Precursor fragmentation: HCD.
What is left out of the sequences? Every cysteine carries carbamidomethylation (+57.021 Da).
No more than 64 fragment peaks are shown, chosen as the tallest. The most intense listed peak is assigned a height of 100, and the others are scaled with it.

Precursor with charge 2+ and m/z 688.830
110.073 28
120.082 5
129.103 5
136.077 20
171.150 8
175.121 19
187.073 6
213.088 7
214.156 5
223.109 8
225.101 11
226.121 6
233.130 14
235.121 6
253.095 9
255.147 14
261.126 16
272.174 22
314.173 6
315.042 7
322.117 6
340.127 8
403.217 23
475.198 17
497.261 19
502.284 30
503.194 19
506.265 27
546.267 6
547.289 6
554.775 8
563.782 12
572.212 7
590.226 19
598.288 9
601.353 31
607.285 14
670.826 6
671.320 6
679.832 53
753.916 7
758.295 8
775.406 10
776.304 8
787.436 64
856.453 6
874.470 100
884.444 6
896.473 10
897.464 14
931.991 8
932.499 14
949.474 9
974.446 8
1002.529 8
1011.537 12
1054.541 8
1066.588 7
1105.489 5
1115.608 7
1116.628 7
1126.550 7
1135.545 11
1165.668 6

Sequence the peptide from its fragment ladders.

The uncharged mass of the precursor at m/z 688.830 (2+) is 1375.645 Da.

y series from the C-terminal end, starting value H2O + H+ (19.018):
y1 175.121: +156.103 = R
y2 272.174: +97.053 = P
y3 403.217: +131.043 = M
y4 502.284: +99.067 = V
y5 601.353: +99.069 = V
y6 787.436: +186.083 = W
y7 874.470: +87.034 = S
y8 1011.537: +137.067 = H
y9 1126.550: +115.013 = D
Spacing between the final y ion and MH+: 250.10 = possibly S + Y

b ladder, read from the N-terminal end, beginning with a proton (1.007):
b ion 503.194: +502.187 = a gap (residues unknown)
b ion 590.226: +87.032 = S
b ion 776.304: +186.078 = W
b ion 974.446: +198.142 = possibly V + V
b ion 1105.489: +131.043 = M
The last b ion falls 253.15 short of MH+ minus water, which corresponds to possibly P + R

That gives <250.10>DHSWVVMPR; these steps do not settle the rest.

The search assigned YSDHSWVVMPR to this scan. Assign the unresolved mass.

YS accounts for the 250.10 gap (calc. 250.095).
Peptide mass: 1375.634 Da (calculated).

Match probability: 99%
Explained peaks:
* 874.47 = y7
* 787.44 = y6
* 679.83 = precursor-H2O 2+
* 601.35 = y5
* 502.28 = y4
* 110.07 = imm H
* 506.27 = y8 2+
* 403.22 = y3
* 272.17 = y2
* 136.08 = imm Y
* 497.26 = y8-H2O 2+
* 175.12 = y1
* 503.19 = b4
* 590.23 = b5
* 475.20 = a4
* 255.15 = y2-NH3
* 1011.54 = y8
* 563.78 = y9 2+
* 225.10 = internal HS
* 598.29 = y10-H2O 2+
* 253.10 = internal DH
* 758.30 = b6-H2O
* 340.13 = internal SDH
* 776.30 = b6
* 974.45 = b8
* 223.11 = a2
* 554.78 = y9-H2O 2+
* 1126.55 = y9
* 572.21 = b5-H2O
* 322.12 = internal SDH-H2O
* 856.45 = y7-H2O
* 1105.49 = b9